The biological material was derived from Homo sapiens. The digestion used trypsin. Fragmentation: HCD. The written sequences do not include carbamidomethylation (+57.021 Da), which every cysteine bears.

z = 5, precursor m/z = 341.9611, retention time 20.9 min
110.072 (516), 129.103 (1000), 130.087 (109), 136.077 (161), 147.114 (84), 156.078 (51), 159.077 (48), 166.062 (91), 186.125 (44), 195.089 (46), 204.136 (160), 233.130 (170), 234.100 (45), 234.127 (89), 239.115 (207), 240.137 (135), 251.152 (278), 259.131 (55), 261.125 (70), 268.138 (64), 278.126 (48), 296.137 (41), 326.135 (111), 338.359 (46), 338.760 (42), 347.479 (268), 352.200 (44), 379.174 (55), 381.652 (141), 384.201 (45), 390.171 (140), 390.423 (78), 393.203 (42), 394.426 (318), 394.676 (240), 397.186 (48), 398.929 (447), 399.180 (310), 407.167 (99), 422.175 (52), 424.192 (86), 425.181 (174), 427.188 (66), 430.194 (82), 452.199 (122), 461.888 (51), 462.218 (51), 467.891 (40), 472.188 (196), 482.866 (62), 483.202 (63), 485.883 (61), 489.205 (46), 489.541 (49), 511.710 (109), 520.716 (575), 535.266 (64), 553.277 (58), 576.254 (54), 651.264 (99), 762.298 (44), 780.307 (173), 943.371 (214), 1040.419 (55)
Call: IHTGEKPYGCAQCGK
Confidence: 55%
Observed mass: 1704.769 Da
Fragment matches: 110.072 -> immonium H | 129.103 -> y1-H2O | 130.087 -> y1-NH3 | 136.077 -> immonium Y | 147.114 -> y1 | 186.125 -> y2-H2O | 204.136 -> y2 | 251.152 -> b2 | 338.359 -> p-H2O^5 | 352.200 -> b3 | 452.199 -> y12^3 | 472.188 -> y8^2 | 485.883 -> y13^3 | 520.716 -> y9^2 | 576.254 -> y10-NH3^2 | 780.307 -> y7 | 943.371 -> y8 | 1040.419 -> y9